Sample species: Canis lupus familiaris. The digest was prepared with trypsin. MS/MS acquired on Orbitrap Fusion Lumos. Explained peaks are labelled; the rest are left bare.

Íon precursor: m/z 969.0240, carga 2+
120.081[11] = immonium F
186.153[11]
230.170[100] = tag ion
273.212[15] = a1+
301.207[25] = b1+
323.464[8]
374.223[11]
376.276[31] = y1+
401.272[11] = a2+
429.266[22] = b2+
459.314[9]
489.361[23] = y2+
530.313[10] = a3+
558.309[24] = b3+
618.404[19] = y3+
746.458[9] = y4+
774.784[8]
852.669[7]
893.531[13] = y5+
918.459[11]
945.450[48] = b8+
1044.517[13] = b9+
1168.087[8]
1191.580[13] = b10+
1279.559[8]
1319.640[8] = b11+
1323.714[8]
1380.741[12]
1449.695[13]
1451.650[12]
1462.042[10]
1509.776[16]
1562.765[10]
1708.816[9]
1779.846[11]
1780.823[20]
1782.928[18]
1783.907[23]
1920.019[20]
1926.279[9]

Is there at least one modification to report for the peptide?
Yes, it carries a TMT 6/10/11-plex tag on the N-terminus and a TMT 6/10/11-plex tag on K14.

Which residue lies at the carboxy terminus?
Lysine (K)

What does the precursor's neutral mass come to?
1936.033 Da, which is the difference m/z − 1.00728 multiplied by 2.

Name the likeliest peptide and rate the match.
[TMT6plex]-AQEGGGSEVFQELK[TMT6plex], 99%

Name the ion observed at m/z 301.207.
Peak at m/z 301.207, assigned b1+: the first residue (A), charge 1+.